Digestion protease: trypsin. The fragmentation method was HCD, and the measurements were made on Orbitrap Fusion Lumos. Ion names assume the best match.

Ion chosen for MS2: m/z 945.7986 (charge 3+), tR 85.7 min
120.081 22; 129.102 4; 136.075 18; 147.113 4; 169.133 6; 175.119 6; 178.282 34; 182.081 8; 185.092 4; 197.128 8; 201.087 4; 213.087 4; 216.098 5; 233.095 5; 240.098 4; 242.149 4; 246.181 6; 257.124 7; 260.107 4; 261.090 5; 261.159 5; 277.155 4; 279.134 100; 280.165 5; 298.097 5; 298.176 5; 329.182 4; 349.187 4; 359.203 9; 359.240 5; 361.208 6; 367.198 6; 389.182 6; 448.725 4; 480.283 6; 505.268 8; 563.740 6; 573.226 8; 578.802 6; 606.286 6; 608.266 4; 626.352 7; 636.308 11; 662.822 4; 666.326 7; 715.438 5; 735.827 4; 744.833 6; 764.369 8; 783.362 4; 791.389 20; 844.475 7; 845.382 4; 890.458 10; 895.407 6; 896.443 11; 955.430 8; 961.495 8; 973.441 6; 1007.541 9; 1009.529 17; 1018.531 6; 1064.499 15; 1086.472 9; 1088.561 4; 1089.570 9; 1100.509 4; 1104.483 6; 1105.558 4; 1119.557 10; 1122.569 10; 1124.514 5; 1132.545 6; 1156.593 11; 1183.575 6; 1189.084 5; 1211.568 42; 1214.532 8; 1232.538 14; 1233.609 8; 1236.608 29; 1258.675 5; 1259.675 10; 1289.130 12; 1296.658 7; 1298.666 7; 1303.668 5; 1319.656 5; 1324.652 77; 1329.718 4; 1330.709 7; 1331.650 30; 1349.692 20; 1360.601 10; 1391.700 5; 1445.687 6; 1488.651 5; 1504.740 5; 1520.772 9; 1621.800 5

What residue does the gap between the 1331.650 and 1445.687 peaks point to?
Gap: 114.037 | Match: asparagine (N) | Residue mass: 114.043

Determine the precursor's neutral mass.
2834.374 Da, where the mass equals 3 times (m/z − 1.00728).

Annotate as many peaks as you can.
F immonium 120.081; Y immonium 136.075; y1 175.119; b2 298.097; int. GTAV 329.182; y3 359.240; b7(2+) 448.725; b8(2+) 505.268; b4 573.226; b9(2+) 578.802; y13(2+) 666.326; b6 783.362; y7 791.389; y8 890.458; b7 896.443; y9 961.495; b8 1009.529; y11 1119.557; b9 1156.593; b10 1319.656; y13 1331.650; y14 1445.687; b12 1504.740

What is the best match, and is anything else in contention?
C[Carbamidomethyl]HFQPLLLFYANPDGTAVSTEDALR (0.99)

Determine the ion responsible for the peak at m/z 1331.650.
That peak, m/z 1331.650, is y13: the last 13 residues (PDGTAVSTEDALR), charge 1+.